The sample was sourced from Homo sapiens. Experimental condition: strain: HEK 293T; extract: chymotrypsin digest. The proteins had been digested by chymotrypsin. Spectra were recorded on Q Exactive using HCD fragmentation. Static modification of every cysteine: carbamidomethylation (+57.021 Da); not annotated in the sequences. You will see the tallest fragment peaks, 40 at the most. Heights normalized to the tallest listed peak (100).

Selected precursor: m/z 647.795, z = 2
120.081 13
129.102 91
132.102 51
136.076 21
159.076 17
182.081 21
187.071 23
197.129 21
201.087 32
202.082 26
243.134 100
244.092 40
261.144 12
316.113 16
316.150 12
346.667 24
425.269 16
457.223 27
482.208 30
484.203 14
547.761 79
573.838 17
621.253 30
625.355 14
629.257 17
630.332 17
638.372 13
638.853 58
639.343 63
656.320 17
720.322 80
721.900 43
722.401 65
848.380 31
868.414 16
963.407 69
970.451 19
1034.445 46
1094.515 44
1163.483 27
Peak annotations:
y1	132.10
y2	261.14
b5	621.25
b6	720.32
b7	848.38
b8	963.41
b8 2+	482.21
b9	1034.45
b10	1163.48
y2-H2O	243.13
y6-H2O	656.32
b9-CH4SO	970.45
internal-DAE	316.11
Matches: {"KSEM(ox)EVQDAEL": "very high, 99%"}
Theoretical neutral mass: 1293.5758 Da | Matched intensity: 39% | Bonds covered: 6 of 10 | Species: Homo sapiens | Measured neutral mass: 1293.575 Da